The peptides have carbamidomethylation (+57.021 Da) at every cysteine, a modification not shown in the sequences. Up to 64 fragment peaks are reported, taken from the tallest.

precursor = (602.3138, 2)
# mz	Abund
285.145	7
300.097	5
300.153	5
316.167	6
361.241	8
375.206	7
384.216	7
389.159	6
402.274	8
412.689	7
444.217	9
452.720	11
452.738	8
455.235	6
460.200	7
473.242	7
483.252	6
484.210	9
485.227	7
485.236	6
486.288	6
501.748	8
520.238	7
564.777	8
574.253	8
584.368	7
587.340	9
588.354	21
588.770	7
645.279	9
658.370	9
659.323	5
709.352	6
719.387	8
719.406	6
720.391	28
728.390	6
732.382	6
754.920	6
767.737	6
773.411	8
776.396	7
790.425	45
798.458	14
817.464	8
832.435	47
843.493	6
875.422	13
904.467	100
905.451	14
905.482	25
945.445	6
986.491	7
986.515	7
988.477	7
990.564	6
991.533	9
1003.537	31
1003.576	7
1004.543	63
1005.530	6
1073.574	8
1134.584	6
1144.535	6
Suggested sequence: AEVNAMWAALK
Estimated confidence: confident, 99%
Other candidates: -
Modified residues: none
Chemical formula: C54H86N14O15S
Theoretical neutral mass: 1202.6118 Da
Intensity explained: 33%
Protein match: Chromosome partition protein Smc (NEF87_002546, A0ABY6HUL0)
Observed mass: 1202.613 Da
Order taken from the database: A1-E2, A8-K11
Matched peaks: {"300.153": "b3", "402.274": "y4", "452.738": "y8^2", "460.200": "int(AMWA)", "485.236": "b5", "588.354": "y5", "719.387": "y6", "773.411": "y7-NH3", "790.425": "y7", "904.467": "y8", "986.515": "y9-NH3", "1003.537": "y9"}

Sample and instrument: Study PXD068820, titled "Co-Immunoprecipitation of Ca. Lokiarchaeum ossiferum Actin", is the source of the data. In terms of species, the sample is from Candidatus Lokiarchaeum ossiferum. Digested with trypsin. The data come from timsTOF HT.